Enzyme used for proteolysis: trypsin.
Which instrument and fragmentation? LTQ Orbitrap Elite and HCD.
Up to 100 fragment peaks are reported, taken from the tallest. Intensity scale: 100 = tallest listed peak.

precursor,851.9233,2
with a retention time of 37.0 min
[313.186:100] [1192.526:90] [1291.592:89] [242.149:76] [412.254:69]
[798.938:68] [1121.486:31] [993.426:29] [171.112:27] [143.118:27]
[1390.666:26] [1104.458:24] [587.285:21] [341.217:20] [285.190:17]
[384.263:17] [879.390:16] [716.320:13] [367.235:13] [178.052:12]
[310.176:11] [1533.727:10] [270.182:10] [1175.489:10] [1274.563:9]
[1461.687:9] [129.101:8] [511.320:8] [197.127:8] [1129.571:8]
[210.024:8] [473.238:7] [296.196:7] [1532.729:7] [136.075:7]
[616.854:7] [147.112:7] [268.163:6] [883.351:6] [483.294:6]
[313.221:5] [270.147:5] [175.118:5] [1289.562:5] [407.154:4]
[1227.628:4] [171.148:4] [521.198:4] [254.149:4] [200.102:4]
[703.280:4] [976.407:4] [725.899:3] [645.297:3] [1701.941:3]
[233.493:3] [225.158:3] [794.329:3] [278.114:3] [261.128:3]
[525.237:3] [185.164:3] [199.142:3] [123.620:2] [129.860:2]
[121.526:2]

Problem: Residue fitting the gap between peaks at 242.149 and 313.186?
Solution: The gap is 71.037, which matches alanine (A), residue mass 71.037.

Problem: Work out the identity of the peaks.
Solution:
129.101,y1-H2O
136.075,immonium Y
143.118,a2
147.112,y1
171.112,b2
171.148,VV-CO internal
199.142,VV internal
200.102,AQ internal
242.149,b3
270.182,AVV internal
278.114,NY internal
285.190,a4
310.176,y2
313.186,b4
341.217,VAAV internal
407.154,NYE internal
412.254,b5
473.238,y3
511.320,b6
521.198,NYEN internal
587.285,y4
716.320,y5
879.390,y6
976.407,y7-NH3
993.426,y7
1104.458,y8-NH3
1121.486,y8
1175.489,y9-NH3
1192.526,y9
1274.563,y10-NH3
1291.592,y10
1390.666,y11
1461.687,y12
1532.729,y13
1533.727,y13+i

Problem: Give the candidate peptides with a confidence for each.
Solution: AVAAVVAQNYENYYK
Certainty: confident